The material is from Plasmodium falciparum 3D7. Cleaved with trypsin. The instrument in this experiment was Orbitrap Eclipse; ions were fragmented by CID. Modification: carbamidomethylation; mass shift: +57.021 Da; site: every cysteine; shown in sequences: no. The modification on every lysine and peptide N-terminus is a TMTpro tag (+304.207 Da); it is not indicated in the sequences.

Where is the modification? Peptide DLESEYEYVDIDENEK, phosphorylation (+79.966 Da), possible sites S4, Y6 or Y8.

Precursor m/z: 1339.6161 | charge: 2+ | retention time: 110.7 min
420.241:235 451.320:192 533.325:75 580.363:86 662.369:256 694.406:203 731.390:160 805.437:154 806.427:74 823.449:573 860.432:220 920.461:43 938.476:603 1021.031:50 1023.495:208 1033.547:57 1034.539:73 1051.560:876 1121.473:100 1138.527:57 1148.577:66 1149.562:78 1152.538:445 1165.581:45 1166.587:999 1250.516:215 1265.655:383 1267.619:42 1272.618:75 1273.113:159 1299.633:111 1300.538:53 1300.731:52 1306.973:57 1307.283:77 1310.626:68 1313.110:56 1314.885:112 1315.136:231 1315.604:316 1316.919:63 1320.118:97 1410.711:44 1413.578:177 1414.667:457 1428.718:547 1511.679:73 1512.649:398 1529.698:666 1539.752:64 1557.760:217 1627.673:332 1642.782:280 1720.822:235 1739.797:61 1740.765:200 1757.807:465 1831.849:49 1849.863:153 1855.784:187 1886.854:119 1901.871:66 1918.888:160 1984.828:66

The residue carrying it is S4: DLES[Phospho]EYEYVDIDENEK. The assignment to S4 agrees with y11 at 1720.822 and y12 at 1849.863, while the assignment to Y6 does not. y9 at 1428.718, y10 at 1557.760 and y11 at 1720.822 can be matched with the modification on S4, but not with it on Y8.

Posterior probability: 99%
Peak identities: 420.241: b1, 451.320: y1, 533.325: b2, 580.363: y2, 662.369: b3, 694.406: y3, 731.390: b4-H3PO4, 805.437: y4-H2O, 806.427: y4-NH3, 823.449: y4, 860.432: b5-H3PO4, 920.461: y5-H2O, 938.476: y5, 1023.495: b6-H3PO4, 1033.547: y6-H2O, 1034.539: y6-NH3, 1051.560: y6, 1121.473: b6, 1148.577: y7-H2O, 1149.562: y7-NH3, 1152.538: b7-H3PO4, 1166.587: y7, 1250.516: b7, 1265.655: y8, 1315.604: b8-H3PO4, 1410.711: y9-H2O, 1413.578: b8, 1414.667: b9-H3PO4, 1428.718: y9, 1512.649: b9, 1529.698: b10-H3PO4, 1539.752: y10-H2O, 1557.760: y10, 1627.673: b10, 1642.782: b11-H3PO4, 1720.822: y11, 1740.765: b11, 1757.807: b12-H3PO4, 1831.849: y12-H2O, 1849.863: y12, 1855.784: b12, 1886.854: b13-H3PO4, 1918.888: y13-H3PO4, 1984.828: b13